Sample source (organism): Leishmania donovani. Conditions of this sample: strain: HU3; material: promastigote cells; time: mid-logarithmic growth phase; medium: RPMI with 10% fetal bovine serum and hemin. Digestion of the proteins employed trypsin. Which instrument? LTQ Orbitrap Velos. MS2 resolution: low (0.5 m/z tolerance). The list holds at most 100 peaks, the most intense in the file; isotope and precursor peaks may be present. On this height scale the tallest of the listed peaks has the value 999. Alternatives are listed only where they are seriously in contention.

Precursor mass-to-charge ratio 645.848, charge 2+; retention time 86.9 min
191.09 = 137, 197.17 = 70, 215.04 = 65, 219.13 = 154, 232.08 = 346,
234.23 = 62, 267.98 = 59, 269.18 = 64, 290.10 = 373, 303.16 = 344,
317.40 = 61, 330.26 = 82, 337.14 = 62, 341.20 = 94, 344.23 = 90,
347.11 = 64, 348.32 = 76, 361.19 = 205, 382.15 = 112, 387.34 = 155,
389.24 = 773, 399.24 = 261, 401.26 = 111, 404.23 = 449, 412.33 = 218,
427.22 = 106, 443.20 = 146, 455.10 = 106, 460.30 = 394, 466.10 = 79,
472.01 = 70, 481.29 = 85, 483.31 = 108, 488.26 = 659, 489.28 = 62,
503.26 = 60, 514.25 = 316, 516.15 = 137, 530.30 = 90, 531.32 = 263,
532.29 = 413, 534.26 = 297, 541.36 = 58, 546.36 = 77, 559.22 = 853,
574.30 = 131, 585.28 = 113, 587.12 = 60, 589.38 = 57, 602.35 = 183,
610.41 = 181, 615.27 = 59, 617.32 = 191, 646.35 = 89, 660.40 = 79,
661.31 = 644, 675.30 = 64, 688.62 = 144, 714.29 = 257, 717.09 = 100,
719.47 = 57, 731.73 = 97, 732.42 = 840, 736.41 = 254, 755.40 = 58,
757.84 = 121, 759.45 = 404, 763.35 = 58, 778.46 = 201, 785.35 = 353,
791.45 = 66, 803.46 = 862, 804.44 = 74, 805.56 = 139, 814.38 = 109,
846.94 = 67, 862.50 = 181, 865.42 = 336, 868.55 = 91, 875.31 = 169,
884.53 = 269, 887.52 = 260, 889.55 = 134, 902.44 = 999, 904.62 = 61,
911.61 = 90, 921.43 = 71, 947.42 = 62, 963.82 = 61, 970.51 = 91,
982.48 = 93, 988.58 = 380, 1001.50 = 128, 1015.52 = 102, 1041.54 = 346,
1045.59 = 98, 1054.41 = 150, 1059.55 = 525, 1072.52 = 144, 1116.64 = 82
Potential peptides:
1) AFAVVAAEQTAGR (confidence 0.99)
PTMs: none
Elemental formula: C56H91N17O18
Bond coverage: 12 of 12
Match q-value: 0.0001
Order taken from the database: none
Peak annotations: 232.08 [y2 +GR]; 303.16 [y3 +A]; 404.23 [y4 +T]; 532.29 [y5 +Q]; 661.31 [y6 +E]; 732.42 [y7 +A]; 803.46 [y8 +A]; 902.44 [y9 +V]; 1001.50 [y10 +V]; 1072.52 [y11 +A]; 610.41 [y12++ +F]; 219.13 [b2 +AF]; 290.10 [b3 +A]; 389.24 [b4 +V]; 488.26 [b5 +V]; 559.22 [b6 +A]; 759.45 [b8 +AE]; 887.52 [b9 +Q]; 988.58 [b10 +T]; 1059.55 [b11 +A]; 1116.64 [b12 +G]; 215.04 [y2-NH3]; 541.36 [b6-H2O]; 970.51 [b10-H2O]; 1041.54 [b11-H2O]; 191.09 [a2]; 361.19 [a4]; 460.30 [a5]; 531.32 [a6]; 489.28 [b5 isotope]; 804.44 [y8 isotope]